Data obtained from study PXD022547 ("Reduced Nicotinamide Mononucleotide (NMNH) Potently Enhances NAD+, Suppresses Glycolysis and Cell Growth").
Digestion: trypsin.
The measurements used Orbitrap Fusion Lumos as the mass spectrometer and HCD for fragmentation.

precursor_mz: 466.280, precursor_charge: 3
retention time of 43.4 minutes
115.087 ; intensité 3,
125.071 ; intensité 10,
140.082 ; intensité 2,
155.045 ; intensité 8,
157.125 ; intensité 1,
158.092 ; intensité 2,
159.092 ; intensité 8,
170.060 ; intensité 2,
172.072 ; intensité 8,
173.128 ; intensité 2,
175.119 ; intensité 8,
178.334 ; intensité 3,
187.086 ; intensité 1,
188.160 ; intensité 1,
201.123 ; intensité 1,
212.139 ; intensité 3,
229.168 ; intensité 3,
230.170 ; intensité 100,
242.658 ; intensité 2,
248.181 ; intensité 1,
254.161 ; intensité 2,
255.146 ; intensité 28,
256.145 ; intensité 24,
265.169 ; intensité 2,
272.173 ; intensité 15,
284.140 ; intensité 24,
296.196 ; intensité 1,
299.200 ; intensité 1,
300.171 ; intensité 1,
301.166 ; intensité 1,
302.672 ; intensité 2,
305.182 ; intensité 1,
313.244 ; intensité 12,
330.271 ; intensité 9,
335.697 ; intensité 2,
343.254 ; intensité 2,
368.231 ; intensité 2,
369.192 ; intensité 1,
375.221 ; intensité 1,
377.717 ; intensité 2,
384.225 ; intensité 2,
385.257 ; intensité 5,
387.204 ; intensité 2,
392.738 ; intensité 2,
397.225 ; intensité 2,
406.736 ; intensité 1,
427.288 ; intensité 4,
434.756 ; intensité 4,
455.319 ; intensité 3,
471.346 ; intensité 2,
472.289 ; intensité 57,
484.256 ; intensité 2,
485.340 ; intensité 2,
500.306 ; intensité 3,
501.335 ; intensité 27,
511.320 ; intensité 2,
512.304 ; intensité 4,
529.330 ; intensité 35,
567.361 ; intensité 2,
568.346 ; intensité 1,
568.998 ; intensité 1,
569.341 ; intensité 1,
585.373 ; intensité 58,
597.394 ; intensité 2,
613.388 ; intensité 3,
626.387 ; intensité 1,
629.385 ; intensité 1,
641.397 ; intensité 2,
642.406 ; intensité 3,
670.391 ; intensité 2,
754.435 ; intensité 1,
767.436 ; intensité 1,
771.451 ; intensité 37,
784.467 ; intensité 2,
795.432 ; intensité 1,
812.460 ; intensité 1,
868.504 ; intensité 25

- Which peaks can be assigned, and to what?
  175.119 y1 +R | 272.173 y2 +P | 385.257 y3 +L | 472.289 y4 +S | 585.373 y5 +I | 771.451 y6 +W | 868.504 y7 +P | 434.756 y7++ | 613.388 y8++ +K(tmt) | 172.072 b2 +GN | 529.330 b3 +K(tmt) | 265.169 b3++ | 626.387 b4 +P | 812.460 b5 +W | 406.736 b5++ | 158.092 y1-NH3 | 254.161 y2-H2O | 255.146 y2-NH3 | 368.231 y3-NH3 | 567.361 y5-H2O | 568.346 y5-NH3 | 377.717 y6-NH3++ | 155.045 b2-NH3 | 511.320 b3-H2O | 512.304 b3-NH3 | 305.182 b4-NH3++ | 795.432 b5-NH3 | 501.335 a3 | 784.467 a5 | 173.128 int(IS-CO) | 201.123 int(IS) | 256.145 int(PW-CO) | 284.140 int(PW) | 300.171 int(WI) | 369.192 int(WIS-H2O) | 387.204 int(WIS) | 397.225 int(PWI) | 455.319 int(K(tmt)P) | 484.256 int(PWIS) | 641.397 int(K(tmt)PW) | 159.092 imm. W | 230.170 cleaved tag

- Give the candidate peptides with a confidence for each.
  GNK(tmt)PWISLPR (99%)

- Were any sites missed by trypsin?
  Zero.

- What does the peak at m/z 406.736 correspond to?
  m/z 406.736 corresponds to b5++, i.e. the first 5 residues (GNKPW), charge 2+.

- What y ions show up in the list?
  y1, y2, y3, y4, y5, y6, y7 and y8.